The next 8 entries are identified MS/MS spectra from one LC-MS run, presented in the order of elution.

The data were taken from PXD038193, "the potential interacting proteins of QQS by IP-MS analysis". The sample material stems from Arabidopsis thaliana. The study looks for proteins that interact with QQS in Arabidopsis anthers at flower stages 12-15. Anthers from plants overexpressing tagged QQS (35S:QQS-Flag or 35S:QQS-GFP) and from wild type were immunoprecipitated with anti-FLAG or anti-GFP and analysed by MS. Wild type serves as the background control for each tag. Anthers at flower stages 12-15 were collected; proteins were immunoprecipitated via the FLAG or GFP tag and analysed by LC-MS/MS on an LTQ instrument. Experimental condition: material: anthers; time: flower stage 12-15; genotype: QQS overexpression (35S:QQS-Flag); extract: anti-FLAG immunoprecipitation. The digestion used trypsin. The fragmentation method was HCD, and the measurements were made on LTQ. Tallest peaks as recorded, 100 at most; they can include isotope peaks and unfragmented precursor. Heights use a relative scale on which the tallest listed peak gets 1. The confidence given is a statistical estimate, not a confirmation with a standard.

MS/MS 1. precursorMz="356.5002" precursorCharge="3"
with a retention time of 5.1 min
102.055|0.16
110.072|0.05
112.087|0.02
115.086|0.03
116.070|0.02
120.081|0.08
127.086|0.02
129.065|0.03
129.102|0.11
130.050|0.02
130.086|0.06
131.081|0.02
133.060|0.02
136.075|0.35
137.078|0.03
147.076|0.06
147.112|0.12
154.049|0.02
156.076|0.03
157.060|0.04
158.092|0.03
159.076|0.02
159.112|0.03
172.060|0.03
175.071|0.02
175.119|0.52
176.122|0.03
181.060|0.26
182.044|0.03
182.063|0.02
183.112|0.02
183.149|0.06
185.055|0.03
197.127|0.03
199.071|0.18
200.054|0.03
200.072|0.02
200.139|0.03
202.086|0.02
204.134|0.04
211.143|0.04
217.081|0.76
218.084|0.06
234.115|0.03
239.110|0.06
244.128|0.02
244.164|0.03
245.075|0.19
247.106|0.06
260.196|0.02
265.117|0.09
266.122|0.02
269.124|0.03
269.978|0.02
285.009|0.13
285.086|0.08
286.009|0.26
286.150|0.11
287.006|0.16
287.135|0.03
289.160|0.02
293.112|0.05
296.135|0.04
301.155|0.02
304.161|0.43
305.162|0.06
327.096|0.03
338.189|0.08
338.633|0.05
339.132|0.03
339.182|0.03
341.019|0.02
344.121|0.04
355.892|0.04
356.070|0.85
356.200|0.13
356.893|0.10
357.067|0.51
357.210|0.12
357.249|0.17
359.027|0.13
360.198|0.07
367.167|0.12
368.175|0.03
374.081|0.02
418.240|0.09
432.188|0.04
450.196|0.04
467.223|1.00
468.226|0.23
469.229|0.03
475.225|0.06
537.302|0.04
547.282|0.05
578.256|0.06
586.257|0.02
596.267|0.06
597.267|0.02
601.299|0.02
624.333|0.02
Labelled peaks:
m/z 102.055: imm E
m/z 110.072: imm H
m/z 112.087: imm R-NH3
m/z 158.092: y1-NH3
m/z 175.119: y1
m/z 176.122: y1 M+1
m/z 289.160: y2
m/z 296.135: b3
m/z 360.198: y3
m/z 367.167: b4
m/z 475.225: y4
m/z 586.257: y5-H2O
Plausible peptides: {"THGAPEDANR": "strong, 90%"}

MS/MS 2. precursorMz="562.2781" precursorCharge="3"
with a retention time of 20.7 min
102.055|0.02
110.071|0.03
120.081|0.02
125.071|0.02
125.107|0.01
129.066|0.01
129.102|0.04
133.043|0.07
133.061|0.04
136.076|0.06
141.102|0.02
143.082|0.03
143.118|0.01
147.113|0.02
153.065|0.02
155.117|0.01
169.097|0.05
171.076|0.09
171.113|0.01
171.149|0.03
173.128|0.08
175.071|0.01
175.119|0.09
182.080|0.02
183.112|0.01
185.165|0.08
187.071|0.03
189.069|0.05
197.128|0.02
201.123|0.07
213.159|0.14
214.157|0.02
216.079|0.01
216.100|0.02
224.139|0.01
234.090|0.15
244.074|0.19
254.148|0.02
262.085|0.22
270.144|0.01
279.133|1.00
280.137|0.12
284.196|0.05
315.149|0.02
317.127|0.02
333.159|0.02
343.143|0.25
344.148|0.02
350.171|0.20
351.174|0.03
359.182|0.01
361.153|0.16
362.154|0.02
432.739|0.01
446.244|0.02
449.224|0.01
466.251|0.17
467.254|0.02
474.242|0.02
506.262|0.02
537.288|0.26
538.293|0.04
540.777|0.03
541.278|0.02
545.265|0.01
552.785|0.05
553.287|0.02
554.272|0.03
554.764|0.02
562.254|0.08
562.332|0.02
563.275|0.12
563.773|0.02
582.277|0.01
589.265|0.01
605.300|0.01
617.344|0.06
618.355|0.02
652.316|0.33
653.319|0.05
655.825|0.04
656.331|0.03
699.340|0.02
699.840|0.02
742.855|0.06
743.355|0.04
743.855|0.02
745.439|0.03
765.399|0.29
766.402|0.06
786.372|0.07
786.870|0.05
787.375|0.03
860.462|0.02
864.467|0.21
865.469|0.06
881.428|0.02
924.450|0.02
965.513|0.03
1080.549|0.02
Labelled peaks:
m/z 102.055: imm E
m/z 136.076: imm Y
m/z 173.128: a2
m/z 175.119: y1
m/z 183.112: b2-H2O
m/z 201.123: b2
m/z 270.144: b3-H2O
m/z 540.777: y9++
m/z 541.278: y9++ M+1
m/z 605.300: y10++
m/z 617.344: y5
m/z 655.825: y11++
m/z 656.331: y11++ M+1
m/z 699.340: y12++
m/z 699.840: y12++ M+1
m/z 742.855: y13++
m/z 743.355: y13++ M+1
m/z 743.855: y13++ M+2
m/z 745.439: y6
m/z 786.372: y14++
m/z 786.870: y14++ M+1
m/z 787.375: y14++ M+2
m/z 860.462: y7
m/z 1080.549: y9
Plausible peptides: {"LSSSTEGYDKPTLMR": "strong, 90%"}

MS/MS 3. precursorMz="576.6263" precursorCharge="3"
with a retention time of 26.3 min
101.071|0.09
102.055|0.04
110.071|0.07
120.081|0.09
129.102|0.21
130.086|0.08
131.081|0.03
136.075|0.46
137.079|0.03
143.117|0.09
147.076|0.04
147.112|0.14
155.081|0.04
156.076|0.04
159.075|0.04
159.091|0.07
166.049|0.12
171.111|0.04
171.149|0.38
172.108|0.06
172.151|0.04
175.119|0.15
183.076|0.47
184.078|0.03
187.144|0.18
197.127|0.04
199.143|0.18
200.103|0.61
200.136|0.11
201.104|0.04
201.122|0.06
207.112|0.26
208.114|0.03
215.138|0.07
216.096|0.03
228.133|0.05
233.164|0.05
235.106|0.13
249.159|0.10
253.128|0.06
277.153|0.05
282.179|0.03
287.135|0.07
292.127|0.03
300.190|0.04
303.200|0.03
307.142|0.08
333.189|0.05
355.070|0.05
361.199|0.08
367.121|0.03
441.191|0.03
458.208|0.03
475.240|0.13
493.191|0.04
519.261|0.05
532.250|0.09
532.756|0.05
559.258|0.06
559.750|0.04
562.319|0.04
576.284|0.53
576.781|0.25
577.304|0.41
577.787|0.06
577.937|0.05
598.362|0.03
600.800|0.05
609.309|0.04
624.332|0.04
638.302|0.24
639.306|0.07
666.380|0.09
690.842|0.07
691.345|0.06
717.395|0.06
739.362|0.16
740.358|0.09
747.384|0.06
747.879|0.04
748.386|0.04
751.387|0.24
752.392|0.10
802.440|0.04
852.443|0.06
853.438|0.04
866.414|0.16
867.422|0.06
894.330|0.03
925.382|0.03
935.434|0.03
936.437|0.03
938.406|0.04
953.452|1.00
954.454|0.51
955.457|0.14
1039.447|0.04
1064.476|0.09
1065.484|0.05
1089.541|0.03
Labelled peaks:
m/z 101.071: imm Q
m/z 102.055: imm E
m/z 129.102: y1-H2O
m/z 130.086: y1-NH3
m/z 136.075: imm Y
m/z 137.079: imm Y M+1
m/z 147.112: y1
m/z 207.112: a2
m/z 208.114: a2 M+1
m/z 235.106: b2
m/z 307.142: y2
m/z 600.800: y10-NH3++
m/z 609.309: y10++
m/z 690.842: y11++
m/z 691.345: y11++ M+1
m/z 717.395: y6
m/z 747.384: y12++
m/z 747.879: y12++ M+1
m/z 748.386: y12++ M+2
m/z 1089.541: y9
Plausible peptides: {"AYLYQEDKPLTVC(+57.02)K": "very strong, 99%"}
Further peaks fit a co-eluting peptide: AQSDLYNWR [z=2] - y1 175.119, b2 200.103, b3 287.135, y2 361.199, y3 475.240, y4 638.302, y5 751.387, y6 866.414

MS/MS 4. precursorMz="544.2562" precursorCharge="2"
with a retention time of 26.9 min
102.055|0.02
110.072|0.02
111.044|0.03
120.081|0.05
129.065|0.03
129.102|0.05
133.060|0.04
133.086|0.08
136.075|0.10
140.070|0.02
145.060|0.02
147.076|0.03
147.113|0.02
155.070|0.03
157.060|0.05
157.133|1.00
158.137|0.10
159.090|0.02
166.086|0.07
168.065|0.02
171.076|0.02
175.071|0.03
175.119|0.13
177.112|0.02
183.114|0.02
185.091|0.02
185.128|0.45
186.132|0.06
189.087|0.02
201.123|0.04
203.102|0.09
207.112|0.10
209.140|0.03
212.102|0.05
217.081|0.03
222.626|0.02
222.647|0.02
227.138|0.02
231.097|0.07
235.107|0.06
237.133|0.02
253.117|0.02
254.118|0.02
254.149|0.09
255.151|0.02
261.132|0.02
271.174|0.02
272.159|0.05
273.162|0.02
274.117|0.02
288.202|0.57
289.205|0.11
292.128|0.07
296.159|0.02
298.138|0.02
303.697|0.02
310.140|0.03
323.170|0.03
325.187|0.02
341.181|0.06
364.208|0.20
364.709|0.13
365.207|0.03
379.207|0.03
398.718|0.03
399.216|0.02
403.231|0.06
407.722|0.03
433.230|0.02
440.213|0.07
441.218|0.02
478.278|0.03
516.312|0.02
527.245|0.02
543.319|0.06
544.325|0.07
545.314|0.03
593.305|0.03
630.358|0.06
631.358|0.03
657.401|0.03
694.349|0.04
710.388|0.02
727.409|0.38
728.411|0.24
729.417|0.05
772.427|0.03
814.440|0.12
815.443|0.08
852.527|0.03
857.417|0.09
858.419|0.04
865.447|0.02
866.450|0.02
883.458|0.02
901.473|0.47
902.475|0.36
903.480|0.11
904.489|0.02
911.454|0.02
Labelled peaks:
m/z 102.055: imm E
m/z 120.081: imm F
m/z 136.075: imm Y
m/z 175.119: y1
m/z 203.102: a2
m/z 231.097: b2
m/z 379.207: y3
m/z 478.278: y4
m/z 593.305: y5
m/z 694.349: y6
m/z 857.417: y7
m/z 858.419: y7 M+1
Plausible peptides: {"TEYTDVFGR": "strong, 90%"}
Further peaks fit a co-eluting peptide: ALSSPNLDIR [z=2] - b2 185.128, b3 272.159, y2 288.202, y3 403.231, y4 516.312, y5 630.358, y6 727.409, y7 814.440, y8 901.473

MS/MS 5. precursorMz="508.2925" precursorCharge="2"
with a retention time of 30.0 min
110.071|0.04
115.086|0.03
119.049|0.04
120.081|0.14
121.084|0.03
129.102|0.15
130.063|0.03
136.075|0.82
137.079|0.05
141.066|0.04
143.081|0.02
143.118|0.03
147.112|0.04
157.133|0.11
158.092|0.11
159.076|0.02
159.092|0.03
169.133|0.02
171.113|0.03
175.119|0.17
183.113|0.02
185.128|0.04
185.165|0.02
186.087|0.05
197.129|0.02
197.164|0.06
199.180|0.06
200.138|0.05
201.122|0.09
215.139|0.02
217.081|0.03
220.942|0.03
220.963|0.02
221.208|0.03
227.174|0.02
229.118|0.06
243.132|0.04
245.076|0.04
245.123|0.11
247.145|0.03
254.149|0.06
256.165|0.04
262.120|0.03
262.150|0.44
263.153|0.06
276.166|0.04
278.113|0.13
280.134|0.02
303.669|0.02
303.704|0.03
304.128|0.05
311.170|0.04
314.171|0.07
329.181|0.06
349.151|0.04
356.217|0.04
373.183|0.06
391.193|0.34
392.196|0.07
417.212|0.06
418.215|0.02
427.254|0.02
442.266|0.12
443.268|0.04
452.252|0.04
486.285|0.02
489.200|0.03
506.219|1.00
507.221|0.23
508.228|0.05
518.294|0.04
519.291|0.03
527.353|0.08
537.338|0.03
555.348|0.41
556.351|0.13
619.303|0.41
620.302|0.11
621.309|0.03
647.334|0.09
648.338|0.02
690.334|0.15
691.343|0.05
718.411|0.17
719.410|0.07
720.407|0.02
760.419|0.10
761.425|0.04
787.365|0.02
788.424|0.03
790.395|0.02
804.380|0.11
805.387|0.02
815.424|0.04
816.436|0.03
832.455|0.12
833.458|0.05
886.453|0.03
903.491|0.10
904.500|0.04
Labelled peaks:
m/z 115.086: a2
m/z 143.081: b2
m/z 158.092: y1-NH3
m/z 175.119: y1
m/z 256.165: b3
m/z 276.166: y2
m/z 518.294: y4
m/z 647.334: y5
m/z 648.338: y5 M+1
m/z 760.419: y6
m/z 761.425: y6 M+1
Plausible peptides: {"AAILELETR": "strong, 90%"}
Further peaks fit a co-eluting peptide: KAELLYNAIDESR [z=3] - b2 200.138, y2 262.150, b3 329.181, y3 391.193, b4 442.266, y4 506.219, b5 555.348, y5 619.303, b6 718.411, y7 804.380, b7 832.455, b8 903.491

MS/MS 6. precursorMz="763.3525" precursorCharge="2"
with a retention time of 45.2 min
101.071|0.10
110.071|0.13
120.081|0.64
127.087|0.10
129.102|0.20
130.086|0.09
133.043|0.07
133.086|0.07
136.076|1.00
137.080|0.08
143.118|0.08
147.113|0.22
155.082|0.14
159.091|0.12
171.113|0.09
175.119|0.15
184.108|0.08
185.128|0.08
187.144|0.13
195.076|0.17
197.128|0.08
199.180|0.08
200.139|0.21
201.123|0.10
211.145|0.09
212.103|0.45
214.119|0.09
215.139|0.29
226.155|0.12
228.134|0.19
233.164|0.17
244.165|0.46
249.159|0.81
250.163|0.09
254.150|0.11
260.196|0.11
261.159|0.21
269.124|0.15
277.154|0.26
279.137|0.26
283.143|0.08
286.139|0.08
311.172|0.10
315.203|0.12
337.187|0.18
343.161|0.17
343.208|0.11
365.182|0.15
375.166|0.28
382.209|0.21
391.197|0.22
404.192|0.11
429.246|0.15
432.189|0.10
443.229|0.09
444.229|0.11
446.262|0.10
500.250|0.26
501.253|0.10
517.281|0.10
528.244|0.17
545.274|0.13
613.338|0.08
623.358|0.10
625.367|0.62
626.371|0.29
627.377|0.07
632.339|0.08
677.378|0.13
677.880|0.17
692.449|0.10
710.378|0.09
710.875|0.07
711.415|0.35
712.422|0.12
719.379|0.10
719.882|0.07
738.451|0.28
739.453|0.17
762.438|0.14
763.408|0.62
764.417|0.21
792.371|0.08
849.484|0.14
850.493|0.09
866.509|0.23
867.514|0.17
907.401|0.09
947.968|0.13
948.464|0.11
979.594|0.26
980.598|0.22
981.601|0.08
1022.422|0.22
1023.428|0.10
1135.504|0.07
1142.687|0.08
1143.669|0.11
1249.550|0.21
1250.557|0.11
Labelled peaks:
m/z 129.102: y1-H2O
m/z 130.086: y1-NH3
m/z 133.043: imm C(cam)
m/z 136.076: imm Y
m/z 137.080: imm Y M+1
m/z 147.113: y1
m/z 159.091: imm W
m/z 249.159: a2
m/z 250.163: a2 M+1
m/z 260.196: y2
m/z 277.154: b2
m/z 343.161: int NID
m/z 391.197: b3
m/z 446.262: y4
m/z 632.339: y5
m/z 792.371: y6
m/z 907.401: y7
m/z 1022.422: y8
m/z 1023.428: y8 M+1
m/z 1135.504: y9
m/z 1249.550: y10
m/z 1250.557: y10 M+1
Plausible peptides: {"YINIDDC(+57.02)WGELK": "very strong, 99%"}
Further peaks fit a co-eluting peptide: LGPNYLQLPVNAPK [z=2] - b2 171.113, y2 244.165, y3 315.203, b4 382.209, y4 429.246, b5 545.274, y6 625.367, y7 738.451, y8 866.509, y9 979.594

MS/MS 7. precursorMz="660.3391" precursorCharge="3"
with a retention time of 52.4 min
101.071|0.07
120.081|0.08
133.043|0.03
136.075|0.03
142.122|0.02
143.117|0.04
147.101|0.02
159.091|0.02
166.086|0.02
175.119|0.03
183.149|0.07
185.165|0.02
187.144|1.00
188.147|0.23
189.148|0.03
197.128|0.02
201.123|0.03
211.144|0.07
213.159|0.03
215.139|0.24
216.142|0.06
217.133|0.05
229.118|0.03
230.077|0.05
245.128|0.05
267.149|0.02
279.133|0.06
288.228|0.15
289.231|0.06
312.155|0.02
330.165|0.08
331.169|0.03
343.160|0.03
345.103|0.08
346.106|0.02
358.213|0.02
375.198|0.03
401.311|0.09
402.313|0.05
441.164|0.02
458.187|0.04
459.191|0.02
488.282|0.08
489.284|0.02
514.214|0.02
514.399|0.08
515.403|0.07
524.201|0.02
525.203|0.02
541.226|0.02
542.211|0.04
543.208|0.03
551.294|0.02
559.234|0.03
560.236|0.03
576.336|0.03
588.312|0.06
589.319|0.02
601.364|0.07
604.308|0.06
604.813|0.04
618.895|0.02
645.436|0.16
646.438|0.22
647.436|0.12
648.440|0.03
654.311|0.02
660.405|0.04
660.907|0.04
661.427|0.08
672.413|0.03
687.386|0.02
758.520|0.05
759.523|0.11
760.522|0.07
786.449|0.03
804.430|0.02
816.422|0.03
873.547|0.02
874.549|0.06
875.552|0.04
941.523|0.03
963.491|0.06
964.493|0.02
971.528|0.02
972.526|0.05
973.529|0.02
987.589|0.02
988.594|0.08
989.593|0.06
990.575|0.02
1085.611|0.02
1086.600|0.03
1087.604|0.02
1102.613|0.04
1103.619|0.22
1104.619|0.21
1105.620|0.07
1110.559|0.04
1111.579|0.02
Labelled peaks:
m/z 101.071: imm Q
m/z 120.081: imm F
m/z 133.043: imm C(cam)
m/z 175.119: y1
m/z 183.149: a2
m/z 211.144: b2
m/z 375.198: y3
m/z 488.282: y4
m/z 489.284: y4 M+1
m/z 601.364: y5
m/z 672.413: y6
m/z 786.449: y7
m/z 804.430: b7
Plausible peptides: {"IPLFGEFTC(+57.02)QNAILAER": "strong, 90%"}
Further peaks fit a co-eluting peptide: LPFFEVPTGWK [z=2] - b3 358.213, y5 588.312, y6 687.386, y7 816.422, y8 963.491, y9 1110.559

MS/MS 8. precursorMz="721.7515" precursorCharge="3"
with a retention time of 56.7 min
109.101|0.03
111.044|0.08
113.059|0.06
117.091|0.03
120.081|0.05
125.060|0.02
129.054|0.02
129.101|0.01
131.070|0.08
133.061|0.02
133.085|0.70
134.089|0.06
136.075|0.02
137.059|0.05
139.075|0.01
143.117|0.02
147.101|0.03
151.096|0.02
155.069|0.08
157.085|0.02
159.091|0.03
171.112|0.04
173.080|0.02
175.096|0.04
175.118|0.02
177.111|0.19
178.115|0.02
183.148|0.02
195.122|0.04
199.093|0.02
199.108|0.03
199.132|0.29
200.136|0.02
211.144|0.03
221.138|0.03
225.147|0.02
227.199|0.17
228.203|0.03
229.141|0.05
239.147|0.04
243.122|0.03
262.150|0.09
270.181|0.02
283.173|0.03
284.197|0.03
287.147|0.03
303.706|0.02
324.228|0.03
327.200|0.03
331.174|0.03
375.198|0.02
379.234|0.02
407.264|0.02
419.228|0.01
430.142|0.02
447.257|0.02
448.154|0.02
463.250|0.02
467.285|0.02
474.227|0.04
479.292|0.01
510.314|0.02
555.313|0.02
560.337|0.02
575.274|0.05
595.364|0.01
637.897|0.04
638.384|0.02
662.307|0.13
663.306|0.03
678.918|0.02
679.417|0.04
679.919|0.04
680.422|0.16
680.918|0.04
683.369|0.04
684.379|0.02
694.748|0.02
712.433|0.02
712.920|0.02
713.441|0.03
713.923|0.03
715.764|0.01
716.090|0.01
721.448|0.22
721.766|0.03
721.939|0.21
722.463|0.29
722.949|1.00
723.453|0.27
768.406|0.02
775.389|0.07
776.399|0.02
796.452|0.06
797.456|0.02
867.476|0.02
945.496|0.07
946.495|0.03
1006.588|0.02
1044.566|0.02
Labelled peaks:
m/z 143.117: a2
m/z 171.112: b2
m/z 175.118: y1
m/z 262.150: y2
m/z 284.197: b3
m/z 474.227: y4
m/z 555.313: b6
m/z 575.274: y5
m/z 662.307: y6
m/z 663.306: y6 M+1
m/z 683.369: b8
m/z 775.389: y7
m/z 776.399: y7 M+1
m/z 796.452: b9
m/z 797.456: b9 M+1
m/z 945.496: y9
m/z 946.495: y9 M+1
m/z 1006.588: b11
m/z 1044.566: y10
Plausible peptides: {"VAIAEAGAIPLLVGLLSTPDSR": "very strong, 99%"}